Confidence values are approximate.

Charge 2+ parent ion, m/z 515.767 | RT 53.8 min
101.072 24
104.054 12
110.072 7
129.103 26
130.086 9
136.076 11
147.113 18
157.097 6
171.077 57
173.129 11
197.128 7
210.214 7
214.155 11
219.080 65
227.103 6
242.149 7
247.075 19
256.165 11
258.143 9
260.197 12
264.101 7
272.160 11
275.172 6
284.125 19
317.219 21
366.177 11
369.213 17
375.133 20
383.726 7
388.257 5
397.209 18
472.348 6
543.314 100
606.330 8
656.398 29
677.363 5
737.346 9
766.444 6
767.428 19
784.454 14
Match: DMQIPEGIK (prob. 0.99)
Chemical formula: C44H75N11O15S
Source protein: Nucleotide-binding protein CD630_34000 (CD630_34000, Q180P8)
Position in protein: 111-119
Taxon: Clostridioides difficile
Precursor neutral mass: 1029.519 Da
Order not fixed by the main ion series: D1-M2, P5-E6
Identified fragments:
y1 147.113
y2 260.197
y3 317.219
y5 543.314
y5^2+ 272.160
y6 656.398
y7 784.454
b2 247.075
b3 375.133
y1-H2O 129.103
y1-NH3 130.086
y7-H2O 766.444
y7-NH3 767.428
y7-H2O^2+ 383.726
a2 219.080
int QI-CO 214.155
int PE 227.103
int QI 242.149
int PEG 284.125
int IPEG 397.209
immonium Q 101.072
immonium M 104.054

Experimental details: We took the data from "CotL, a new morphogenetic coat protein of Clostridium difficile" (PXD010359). Species: Clostridioides difficile 630. The sample: strain: 630; material: spores; extract: total spore proteins, urea 8 M. Enzyme: trypsin. Peptides were fragmented with HCD and the spectra were recorded on Q Exactive HF.